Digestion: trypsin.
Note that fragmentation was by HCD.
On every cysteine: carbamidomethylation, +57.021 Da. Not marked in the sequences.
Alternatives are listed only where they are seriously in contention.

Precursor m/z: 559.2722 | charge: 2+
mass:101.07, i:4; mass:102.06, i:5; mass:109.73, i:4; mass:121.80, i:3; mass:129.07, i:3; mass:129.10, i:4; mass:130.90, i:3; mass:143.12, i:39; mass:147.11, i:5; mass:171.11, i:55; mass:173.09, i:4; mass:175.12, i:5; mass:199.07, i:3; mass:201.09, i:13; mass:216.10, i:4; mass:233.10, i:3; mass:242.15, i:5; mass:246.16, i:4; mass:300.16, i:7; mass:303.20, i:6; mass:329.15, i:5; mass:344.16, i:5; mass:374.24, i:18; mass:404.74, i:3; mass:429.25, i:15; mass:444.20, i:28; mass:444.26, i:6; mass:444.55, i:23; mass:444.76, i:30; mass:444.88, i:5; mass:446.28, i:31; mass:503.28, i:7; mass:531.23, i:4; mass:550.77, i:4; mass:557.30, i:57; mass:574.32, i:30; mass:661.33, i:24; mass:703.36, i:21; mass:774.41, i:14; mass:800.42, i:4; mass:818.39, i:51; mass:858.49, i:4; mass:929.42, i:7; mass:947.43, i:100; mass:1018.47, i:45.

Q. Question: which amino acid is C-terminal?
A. Residue: lysine (K).

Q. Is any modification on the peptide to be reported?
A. Modifications to report: none.

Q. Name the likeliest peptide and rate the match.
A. VAEDEAEAGVK - 99%

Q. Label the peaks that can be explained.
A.
mz,ion
947.43,y9+
171.11,b2+
818.39,y8+
1018.47,y10+
143.12,a2+
574.32,y6+
703.36,y7+
374.24,y4+
201.09,int(AE)
503.28,y5+
929.42,y9-H2O+
300.16,b3+
303.20,y3+
102.06,immonium E
329.15,int(AEAG)
147.11,y1+
173.09,int(AE-CO)
129.10,y1-H2O+
101.07,int(AG-CO)
129.07,int(AG)

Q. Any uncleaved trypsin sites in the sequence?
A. No missed cleavages.

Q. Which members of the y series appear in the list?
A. y1, y3, y4, y5, y6, y7, y8, y9 and y10.

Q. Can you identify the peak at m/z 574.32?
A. m/z 574.32 corresponds to y6+, i.e. the last 6 residues (AEAGVK), charge 1+.